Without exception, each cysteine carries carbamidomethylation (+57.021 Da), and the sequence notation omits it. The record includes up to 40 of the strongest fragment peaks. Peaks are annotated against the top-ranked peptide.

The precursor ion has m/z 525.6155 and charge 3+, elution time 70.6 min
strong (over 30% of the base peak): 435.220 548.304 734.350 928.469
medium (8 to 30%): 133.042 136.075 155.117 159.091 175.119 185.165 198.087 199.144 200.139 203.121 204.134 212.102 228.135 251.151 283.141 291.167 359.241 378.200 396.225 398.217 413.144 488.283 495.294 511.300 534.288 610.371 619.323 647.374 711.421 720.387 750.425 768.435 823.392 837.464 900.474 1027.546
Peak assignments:
m/z 204.13: y2
m/z 291.17: y3
m/z 378.20: y4
m/z 435.22: y5
m/z 548.30: y6
m/z 647.37: y7
m/z 398.22: b3
m/z 511.30: b4
m/z 610.37: b5
m/z 711.42: b6
m/z 768.44: b7
m/z 928.47: b8
m/z 1027.55: b9
m/z 750.43: b7-H2O
m/z 900.47: a8
m/z 251.15: internal-IH
m/z 133.04: C(cam) immonium
Best match: FIHLVTGCVLGSSGK (99%)
Modifications: only the fixed ones
Molecular formula: C70H115N19O20S
Theoretical neutral mass: 1573.8286 Da
Precursor mass error: -2.5 ppm
Matched intensity: 55%
Backbone bonds with an ion: 11 of 14
From protein: Protein O-mannosyl-transferase 2 (POMT2, Q9UKY4)
Position in protein: 476-490
Protein's organism: Homo sapiens
Observed mass: 1573.825 Da
Order not shown by the fragments: F1-H3, G14-K15

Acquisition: Sample from Homo sapiens. Sample details: material: retinal pigment epithelium, organelle-enriched fraction; clinical group: early AMD (Minnesota Grading System stage 2). The digest was prepared with trypsin. The spectra were recorded on Orbitrap Fusion Lumos.